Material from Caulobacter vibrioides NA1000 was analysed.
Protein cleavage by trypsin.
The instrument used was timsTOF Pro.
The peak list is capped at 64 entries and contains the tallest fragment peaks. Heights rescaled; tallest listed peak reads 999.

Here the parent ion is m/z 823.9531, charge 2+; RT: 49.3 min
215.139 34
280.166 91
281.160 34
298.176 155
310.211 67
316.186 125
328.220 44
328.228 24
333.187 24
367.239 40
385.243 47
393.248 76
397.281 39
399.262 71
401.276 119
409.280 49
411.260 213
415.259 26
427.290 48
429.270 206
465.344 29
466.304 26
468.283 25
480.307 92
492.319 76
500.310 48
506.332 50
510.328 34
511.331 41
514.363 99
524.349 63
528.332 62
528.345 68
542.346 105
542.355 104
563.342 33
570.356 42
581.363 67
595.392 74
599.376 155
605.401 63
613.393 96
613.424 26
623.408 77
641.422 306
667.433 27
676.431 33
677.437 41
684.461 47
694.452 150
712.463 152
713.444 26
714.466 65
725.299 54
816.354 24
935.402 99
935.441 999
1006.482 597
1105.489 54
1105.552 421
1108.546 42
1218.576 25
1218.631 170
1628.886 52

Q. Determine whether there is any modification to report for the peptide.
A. Yes, it bears carbamidomethylation on C12.

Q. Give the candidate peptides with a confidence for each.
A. LTTILVAPLMTC(+57.02)SAR
Assignment confidence: 99%

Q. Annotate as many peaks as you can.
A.
m/z 215.139: b2
m/z 298.176: b3-H2O
m/z 310.211: internal-TIL-H2O
m/z 316.186: b3
m/z 328.220: internal-TIL
m/z 333.187: y3
m/z 397.281: internal-ILVA
m/z 401.276: a4
m/z 411.260: b4-H2O
m/z 427.290: internal-TILV
m/z 429.270: b4
m/z 524.349: b5-H2O
m/z 542.355: b5
m/z 613.424: a6
m/z 623.408: b6-H2O
m/z 641.422: b6
m/z 684.461: a7
m/z 694.452: b7-H2O
m/z 712.463: b7
m/z 725.299: y6
m/z 935.441: y8
m/z 1006.482: y9
m/z 1105.552: y10
m/z 1218.631: y11

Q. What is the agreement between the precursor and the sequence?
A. The calculated m/z is 823.9520, so the error is +1.3 ppm.

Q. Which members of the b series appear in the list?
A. b2, b3, b4, b5, b6 and b7.

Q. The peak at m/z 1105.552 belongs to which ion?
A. The peak at m/z 1105.552 is assigned to y10, which represents the last 10 residues (VAPLMTCSAR), charge 1+.